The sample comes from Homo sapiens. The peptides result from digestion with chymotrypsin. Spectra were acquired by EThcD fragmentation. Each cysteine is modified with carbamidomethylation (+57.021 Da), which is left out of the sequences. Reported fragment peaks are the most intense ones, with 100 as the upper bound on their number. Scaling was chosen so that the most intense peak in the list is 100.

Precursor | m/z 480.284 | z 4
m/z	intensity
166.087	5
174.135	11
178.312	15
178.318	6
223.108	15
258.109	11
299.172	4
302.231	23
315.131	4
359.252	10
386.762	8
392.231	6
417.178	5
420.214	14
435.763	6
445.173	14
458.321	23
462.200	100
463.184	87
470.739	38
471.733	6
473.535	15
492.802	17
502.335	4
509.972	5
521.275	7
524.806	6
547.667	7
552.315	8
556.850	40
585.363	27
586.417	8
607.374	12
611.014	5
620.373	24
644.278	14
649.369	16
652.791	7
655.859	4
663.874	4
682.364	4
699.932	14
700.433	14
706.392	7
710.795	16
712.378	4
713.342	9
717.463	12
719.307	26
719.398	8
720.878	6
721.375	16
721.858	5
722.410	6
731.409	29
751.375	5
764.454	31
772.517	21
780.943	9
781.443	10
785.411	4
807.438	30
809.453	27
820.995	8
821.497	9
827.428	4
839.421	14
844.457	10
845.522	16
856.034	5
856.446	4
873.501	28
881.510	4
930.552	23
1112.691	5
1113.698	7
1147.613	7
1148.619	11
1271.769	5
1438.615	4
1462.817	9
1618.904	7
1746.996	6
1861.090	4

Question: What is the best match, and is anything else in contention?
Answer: RKGVKSVDPKTGKEILY
Reliability: confident, 99%

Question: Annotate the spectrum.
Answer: c1 174.14, c2 302.23, c3 359.25, c7^2 386.76, z3 392.23, b8^2 435.76, c4 458.32, c9^2 492.80, c14^3 509.97, z4 521.28, y9^2 524.81, c15^3 547.67, c10^2 556.85, c16^3 585.36, c5 586.42, c11^2 607.37, z5 649.37, c13^2 699.93, c13^2 iso1 700.43, z6 706.39, y6 722.41, z13^2 731.41, c14^2 764.45, c7 772.52, z14^2 780.94, z14^2 iso1 781.44, z7 807.44, z15^2 809.45, c15^2 821.00, c15^2 iso1 821.50, z16^2 873.50, y16^2 881.51, c10 1112.69, c10 iso1 1113.70, z10 1147.61, z10+H 1148.62, z13+H 1462.82, z15+H 1618.90, z16+H 1747.00

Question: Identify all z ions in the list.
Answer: z3, z4, z5, z6, z7, z10, z13, z14, z15 and z16.